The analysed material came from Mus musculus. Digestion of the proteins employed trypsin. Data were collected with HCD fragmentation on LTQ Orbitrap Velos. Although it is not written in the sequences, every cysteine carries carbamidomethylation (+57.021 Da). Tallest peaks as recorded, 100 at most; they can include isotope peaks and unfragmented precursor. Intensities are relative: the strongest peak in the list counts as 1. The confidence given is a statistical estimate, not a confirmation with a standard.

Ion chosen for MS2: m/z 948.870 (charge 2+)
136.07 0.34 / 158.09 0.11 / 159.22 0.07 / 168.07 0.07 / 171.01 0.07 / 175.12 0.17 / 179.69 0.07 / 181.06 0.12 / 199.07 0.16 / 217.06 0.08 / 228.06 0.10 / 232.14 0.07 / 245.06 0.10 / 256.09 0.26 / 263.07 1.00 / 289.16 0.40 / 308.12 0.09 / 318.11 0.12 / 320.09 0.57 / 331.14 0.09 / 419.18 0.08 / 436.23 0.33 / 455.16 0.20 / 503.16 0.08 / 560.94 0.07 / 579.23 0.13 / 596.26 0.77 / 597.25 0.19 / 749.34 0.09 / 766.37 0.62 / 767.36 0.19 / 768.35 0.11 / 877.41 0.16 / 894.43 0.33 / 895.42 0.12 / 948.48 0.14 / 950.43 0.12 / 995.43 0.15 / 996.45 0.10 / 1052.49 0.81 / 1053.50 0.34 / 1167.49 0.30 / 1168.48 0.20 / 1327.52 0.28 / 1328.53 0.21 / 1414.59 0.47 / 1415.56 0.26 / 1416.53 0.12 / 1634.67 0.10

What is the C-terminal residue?
R, arginine.

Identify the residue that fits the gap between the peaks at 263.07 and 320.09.
The difference is 57.02, which corresponds to glycine (G), residue mass 57.02.

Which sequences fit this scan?
#1 M[+15.9949]DGYSCDGTQGICFGGR (0.99)

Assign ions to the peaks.
136.07: imm(Y) | 158.09: y1-NH3 | 175.12: y1 | 199.07: b2-CH4SO | 232.14: y2 | 245.06: b2-H2O | 256.09: b3-CH4SO | 263.07: b2 | 289.16: y3 | 308.12: internal GYS | 320.09: b3 | 331.14: internal GIC | 436.23: y4 | 579.23: y5-NH3 | 596.26: y5 | 749.34: y7-NH3 | 766.37: y7 | 894.43: y8 | 1052.49: y10 | 1053.50: y10 M+1 | 1414.59: y13 | 1634.67: y15

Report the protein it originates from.
Disintegrin and metalloproteinase domain-containing protein 22 (Adam22, Q9R1V6), residues 528 to 544.

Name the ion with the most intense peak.
Peak at m/z 263.07, assigned b2: the first 2 residues (MD), charge 1+.